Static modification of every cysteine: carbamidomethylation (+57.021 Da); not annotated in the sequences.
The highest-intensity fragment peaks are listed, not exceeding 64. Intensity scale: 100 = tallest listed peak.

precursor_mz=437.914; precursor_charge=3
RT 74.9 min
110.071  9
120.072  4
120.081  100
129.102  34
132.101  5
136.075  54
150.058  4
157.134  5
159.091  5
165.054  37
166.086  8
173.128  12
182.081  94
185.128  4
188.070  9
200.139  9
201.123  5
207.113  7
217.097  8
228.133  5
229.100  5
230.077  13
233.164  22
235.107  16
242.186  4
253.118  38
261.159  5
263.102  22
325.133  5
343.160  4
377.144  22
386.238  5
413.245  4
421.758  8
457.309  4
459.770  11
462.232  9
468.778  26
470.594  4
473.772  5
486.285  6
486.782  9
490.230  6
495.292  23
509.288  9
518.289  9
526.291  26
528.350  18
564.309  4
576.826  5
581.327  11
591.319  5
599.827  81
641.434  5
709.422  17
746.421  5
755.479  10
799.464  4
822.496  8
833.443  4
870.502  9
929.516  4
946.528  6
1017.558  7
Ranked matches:
  IFDNLKKSIAY | 99%
Elemental formula: C62H98N14O17
Matched intensity: 68%
Cleavages seen: 9 of 10
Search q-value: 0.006
Neutral mass: 1310.720 Da
Order not shown by the fragments: K7-S8
Interpreted peaks: y1 (182.08), y2 (253.12), y5 (581.33), y6 (709.42), y8^2+ (468.78), y9^2+ (526.29), y10^2+ (599.83), b2 (261.16), b4 (490.23), b8 (946.53), b8^2+ (473.77), y2-H2O (235.11), y8-H2O^2+ (459.77), b8-NH3 (929.52), a2 (233.16), a4 (462.23), int IA-CO (157.13), int SI-CO (173.13), int IA (185.13), int NL-CO (200.14), int SI (201.12), int NL (228.13), int DN (230.08), int LK (242.19), int FD (263.10), int DNL (343.16), int FDN (377.14), int LKKS (457.31), imm(F) (120.08), imm(Y) (136.08)

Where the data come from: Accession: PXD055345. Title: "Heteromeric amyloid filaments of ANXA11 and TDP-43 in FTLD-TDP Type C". The sample was taken from Homo sapiens. The sample: material: prefrontal cortex, sarkosyl-insoluble filament extract; clinical group: FTLD-TDP type C; extract: sarkosyl-insoluble, chymotrypsin digest; fraction: 2. Protein cleavage by chymotrypsin. Fragment spectra were generated by HCD and measured on Q Exactive Plus.